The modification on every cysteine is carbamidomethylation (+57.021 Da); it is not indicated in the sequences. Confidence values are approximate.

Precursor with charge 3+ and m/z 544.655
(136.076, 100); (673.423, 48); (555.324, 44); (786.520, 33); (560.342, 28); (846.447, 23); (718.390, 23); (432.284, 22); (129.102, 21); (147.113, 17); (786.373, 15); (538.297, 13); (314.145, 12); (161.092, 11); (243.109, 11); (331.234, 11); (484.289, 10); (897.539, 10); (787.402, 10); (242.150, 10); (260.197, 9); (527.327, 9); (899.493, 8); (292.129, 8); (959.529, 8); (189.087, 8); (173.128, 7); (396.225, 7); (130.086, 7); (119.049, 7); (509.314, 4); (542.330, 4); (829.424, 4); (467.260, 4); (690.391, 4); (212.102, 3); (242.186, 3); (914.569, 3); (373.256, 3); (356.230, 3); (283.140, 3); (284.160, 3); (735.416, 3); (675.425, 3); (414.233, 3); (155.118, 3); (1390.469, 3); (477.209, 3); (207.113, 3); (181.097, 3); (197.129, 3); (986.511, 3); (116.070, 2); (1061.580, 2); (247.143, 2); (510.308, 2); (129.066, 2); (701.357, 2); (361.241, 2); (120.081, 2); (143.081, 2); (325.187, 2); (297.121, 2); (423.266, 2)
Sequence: KLNQAYQILQTALK
ID confidence: uncertain
Lower-ranked matches: KINQAYQILQTALK (uncertain)
Fragment assignments (top candidate):
y1-H2O 129.102
y1-NH3 130.086
immonium Y 136.076
y1 147.113
internal QI 242.150
b2 242.186
internal NQ 243.109
y2 260.197
internal YQ 292.129
internal NQA 314.145
y3 331.234
b3 356.230
internal LQTA 414.233
y4 432.284
b4-NH3 467.260
internal NQAY 477.209
b4 484.289
a5 527.327
b5-NH3 538.297
y5-H2O 542.330
b5 555.324
y5 560.342
y6 673.423
a6 690.391
b6-NH3 701.357
b6 718.390
b7-NH3 829.424
b7 846.447
y8-NH3 897.539
y8 914.569
b8 959.529

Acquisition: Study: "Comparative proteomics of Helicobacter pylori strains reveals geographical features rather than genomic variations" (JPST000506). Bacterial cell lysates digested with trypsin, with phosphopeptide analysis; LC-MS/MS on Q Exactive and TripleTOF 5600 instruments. The sample: organism: Helicobacter pylori. Proteins were subjected to digestion with trypsin.